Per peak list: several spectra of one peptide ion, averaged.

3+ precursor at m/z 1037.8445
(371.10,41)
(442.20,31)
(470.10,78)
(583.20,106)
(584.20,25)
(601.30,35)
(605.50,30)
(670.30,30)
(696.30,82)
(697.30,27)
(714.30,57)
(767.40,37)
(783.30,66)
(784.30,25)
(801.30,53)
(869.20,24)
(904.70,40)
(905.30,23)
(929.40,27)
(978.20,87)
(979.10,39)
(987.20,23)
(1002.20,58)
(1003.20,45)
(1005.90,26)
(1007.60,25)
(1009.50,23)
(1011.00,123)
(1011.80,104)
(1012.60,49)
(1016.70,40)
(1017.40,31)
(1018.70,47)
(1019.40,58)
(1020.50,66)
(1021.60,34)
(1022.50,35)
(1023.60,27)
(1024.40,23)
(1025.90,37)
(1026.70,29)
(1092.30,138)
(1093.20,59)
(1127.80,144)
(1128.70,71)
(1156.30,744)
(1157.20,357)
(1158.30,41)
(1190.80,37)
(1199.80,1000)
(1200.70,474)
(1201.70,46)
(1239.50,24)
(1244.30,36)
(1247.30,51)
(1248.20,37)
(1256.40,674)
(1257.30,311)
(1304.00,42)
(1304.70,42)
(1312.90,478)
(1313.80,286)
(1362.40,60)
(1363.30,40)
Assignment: ESGDVLLSGADIFAELGEVVSGAKPAYC(+57.02)EK 99%
Modified residues: carbamidomethylation on C28; Formula: C136H215N33O48S; Calculated monoisotopic mass: 3110.5118 Da; Bond coverage: 10 of 29; Source protein: Ketimine reductase mu-crystallin (Crym, Q9QYU4); Location: 256-285; Residues whose order the peaks leave open: E1-V5, D11-I12, A14-K24, A26-K30
Interpreted peaks:
(371.10,41) b4-H2O
(442.20,31) unassigned
(470.10,78) b5-H2O
(583.20,106) b6-H2O
(584.20,25) b6-H2O 13C
(601.30,35) b6
(605.50,30) unassigned
(670.30,30) y5
(696.30,82) b7-H2O
(697.30,27) b7-H2O 13C
(714.30,57) b7
(767.40,37) y6
(783.30,66) b8-H2O
(784.30,25) b8-H2O 13C
(801.30,53) b8
(869.20,24) unassigned
(904.70,40) unassigned
(905.30,23) unassigned
(929.40,27) b10
(978.20,87) y18 2+
(979.10,39) unassigned
(987.20,23) unassigned
(1002.20,58) unassigned
(1003.20,45) unassigned
(1005.90,26) unassigned
(1007.60,25) unassigned
(1009.50,23) unassigned
(1011.00,123) unassigned
(1011.80,104) unassigned
(1012.60,49) unassigned
(1016.70,40) unassigned
(1017.40,31) unassigned
(1018.70,47) unassigned
(1019.40,58) unassigned
(1020.50,66) unassigned
(1021.60,34) unassigned
(1022.50,35) unassigned
(1023.60,27) unassigned
(1024.40,23) unassigned
(1025.90,37) unassigned
(1026.70,29) unassigned
(1092.30,138) y20 2+ or y10-H2O
(1093.20,59) unassigned
(1127.80,144) y21 2+
(1128.70,71) unassigned
(1156.30,744) y22 2+
(1157.20,357) unassigned
(1158.30,41) unassigned
(1190.80,37) unassigned
(1199.80,1000) y23 2+
(1200.70,474) unassigned
(1201.70,46) unassigned
(1239.50,24) unassigned
(1244.30,36) unassigned
(1247.30,51) unassigned
(1248.20,37) unassigned
(1256.40,674) y24 2+
(1257.30,311) unassigned
(1304.00,42) unassigned
(1304.70,42) b13
(1312.90,478) y25 2+
(1313.80,286) unassigned
(1362.40,60) unassigned
(1363.30,40) unassigned

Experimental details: Biological source: Rattus norvegicus. Fragmentation | CID. Fragment masses are of low resolution, good to about 0.5 m/z.